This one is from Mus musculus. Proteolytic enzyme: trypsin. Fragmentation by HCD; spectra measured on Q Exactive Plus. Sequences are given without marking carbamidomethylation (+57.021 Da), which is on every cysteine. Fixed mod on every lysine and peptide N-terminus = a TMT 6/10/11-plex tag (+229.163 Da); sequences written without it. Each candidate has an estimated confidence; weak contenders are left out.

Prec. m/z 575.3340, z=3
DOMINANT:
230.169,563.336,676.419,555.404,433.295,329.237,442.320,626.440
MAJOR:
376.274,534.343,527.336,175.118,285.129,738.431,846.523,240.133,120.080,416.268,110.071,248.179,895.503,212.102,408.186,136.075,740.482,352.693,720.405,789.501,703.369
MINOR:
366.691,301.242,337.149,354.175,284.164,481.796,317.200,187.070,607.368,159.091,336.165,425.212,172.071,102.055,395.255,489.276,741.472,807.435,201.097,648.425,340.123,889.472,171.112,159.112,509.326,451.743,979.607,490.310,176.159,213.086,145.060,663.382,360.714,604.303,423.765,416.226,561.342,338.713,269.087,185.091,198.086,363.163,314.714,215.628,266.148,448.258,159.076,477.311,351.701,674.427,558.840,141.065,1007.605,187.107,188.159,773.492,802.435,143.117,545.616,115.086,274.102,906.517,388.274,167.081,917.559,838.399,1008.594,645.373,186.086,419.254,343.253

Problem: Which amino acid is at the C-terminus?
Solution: Lysine, written K.

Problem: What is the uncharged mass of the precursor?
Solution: With 1.00728 as the proton mass, (m/z − 1.00728) × 3 = 1722.980 Da.

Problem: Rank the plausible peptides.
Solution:
* SVFILGASGETGK [99%]

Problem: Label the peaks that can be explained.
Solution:
m/z 102.055: immonium E
m/z 120.080: immonium F
m/z 230.169: tag ion
m/z 274.102: int SGE
m/z 317.200: b1
m/z 351.701: y5-H2O^2
m/z 376.274: y1
m/z 388.274: a2
m/z 416.268: b2
m/z 433.295: y2
m/z 534.343: y3
m/z 563.336: b3
m/z 645.373: y4-H2O
m/z 648.425: a4
m/z 663.382: y4
m/z 676.419: b4
m/z 720.405: y5
m/z 789.501: b5
m/z 807.435: y6
m/z 846.523: b6
m/z 917.559: b7

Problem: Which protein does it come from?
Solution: Protein HTATIP2 (Htatip2, Q9Z2G9), residues 20 to 32.

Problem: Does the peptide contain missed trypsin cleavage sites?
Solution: No.